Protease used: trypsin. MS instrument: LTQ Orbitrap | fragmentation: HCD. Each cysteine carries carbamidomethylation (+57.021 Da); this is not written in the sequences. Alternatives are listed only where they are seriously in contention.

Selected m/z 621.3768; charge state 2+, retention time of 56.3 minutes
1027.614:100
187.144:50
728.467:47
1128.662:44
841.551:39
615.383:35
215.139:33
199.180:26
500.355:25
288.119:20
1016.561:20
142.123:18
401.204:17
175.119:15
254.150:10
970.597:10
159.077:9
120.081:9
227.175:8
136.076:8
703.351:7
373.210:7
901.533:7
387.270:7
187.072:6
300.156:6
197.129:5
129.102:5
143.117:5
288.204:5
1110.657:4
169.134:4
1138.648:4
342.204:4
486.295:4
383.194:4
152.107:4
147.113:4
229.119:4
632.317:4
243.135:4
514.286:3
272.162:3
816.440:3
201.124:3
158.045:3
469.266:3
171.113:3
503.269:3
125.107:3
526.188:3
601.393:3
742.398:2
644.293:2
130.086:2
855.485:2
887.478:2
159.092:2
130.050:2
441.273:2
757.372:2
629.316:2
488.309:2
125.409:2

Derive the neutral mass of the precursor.
With 1.00728 as the proton mass, (m/z − 1.00728) × 2 = 1240.739 Da.

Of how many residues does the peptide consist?
Peptide length = 11 residues.

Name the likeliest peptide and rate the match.
ITGELLDIVIR
Certainty: 99%

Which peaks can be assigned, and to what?
- 159.077: int(TG)
- 175.119: y_1
- 187.072: int(GE)
- 187.144: a_2
- 197.129: b_2-H2O
- 199.180: int(LL-CO)
- 201.124: int(LD-CO)
- 215.139: b_2
- 227.175: int(LL)
- 229.119: int(LD)
- 243.135: int(EL)
- 254.150: b_3-H2O
- 272.162: b_3
- 288.119: int(TGE)
- 288.204: y_2
- 300.156: int(GEL)
- 342.204: int(LLD)
- 373.210: a_4
- 383.194: b_4-H2O
- 387.270: y_3
- 401.204: b_4
- 441.273: int(LDIV)
- 486.295: a_5
- 500.355: y_4
- 514.286: b_5
- 615.383: y_5
- 728.467: y_6
- 742.398: b_7
- 841.551: y_7
- 855.485: b_8
- 970.597: y_8
- 1027.614: y_9
- 1110.657: y_10-H2O
- 1128.662: y_10
Likely co-fragmented peptide: AVCMLSNTTAIAEAWAR, charge 3, m/z 622.31; its peaks: b_2 171.113, y_4 503.269, y_5 632.317, y_6 703.351, y_7 816.440, y_8 887.478